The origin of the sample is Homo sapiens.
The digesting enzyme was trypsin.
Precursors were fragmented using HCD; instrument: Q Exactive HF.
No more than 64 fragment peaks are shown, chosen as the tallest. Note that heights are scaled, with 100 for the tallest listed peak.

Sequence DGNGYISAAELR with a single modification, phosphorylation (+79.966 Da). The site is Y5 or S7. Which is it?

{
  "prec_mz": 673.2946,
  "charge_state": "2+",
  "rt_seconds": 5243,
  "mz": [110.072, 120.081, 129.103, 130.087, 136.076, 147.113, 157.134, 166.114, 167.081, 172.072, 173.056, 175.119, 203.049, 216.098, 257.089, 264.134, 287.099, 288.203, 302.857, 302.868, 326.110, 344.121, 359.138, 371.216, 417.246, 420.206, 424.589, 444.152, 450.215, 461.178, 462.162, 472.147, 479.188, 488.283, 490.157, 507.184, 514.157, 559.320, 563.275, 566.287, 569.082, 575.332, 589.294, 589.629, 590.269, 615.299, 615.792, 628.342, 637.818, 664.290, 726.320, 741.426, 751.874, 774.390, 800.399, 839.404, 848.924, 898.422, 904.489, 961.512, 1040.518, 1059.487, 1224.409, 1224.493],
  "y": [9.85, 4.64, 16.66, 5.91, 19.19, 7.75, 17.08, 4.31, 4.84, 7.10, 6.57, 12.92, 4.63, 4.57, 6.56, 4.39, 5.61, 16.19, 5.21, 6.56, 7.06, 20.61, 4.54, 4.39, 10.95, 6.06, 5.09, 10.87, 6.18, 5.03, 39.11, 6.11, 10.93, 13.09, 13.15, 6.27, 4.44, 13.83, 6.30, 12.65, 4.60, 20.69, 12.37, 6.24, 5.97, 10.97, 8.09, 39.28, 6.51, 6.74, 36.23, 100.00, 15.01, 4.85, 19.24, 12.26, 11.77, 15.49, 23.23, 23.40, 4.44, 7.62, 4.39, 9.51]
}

The modification is located at S7, i.e. DGNGYIS[Phospho]AAELR. Compatible with b5 at 507.184, y6 at 726.320 and y7 at 839.404: S7. Not compatible: Y5.

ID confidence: near certain, 99%
Labelled peaks:
y7-H3PO4	741.426
y6-H3PO4	628.342
y6	726.320
y9-H3PO4	961.512
y8-H3PO4	904.489
b4	344.121
immonium Y	136.076
y2	288.203
y5	559.320
b5-NH3	490.157
y4	488.283
y1	175.119
y7	839.404
y3	417.246
a5	479.188
internal-YIS[Phospho]	444.152
y9	1059.487
internal-GN	172.072
b4-H2O	326.110
p-H2O(2+)	664.290
b2	173.056
b5	507.184
y7(2+)	420.206
b3	287.099
y7-H3PO4(2+)	371.216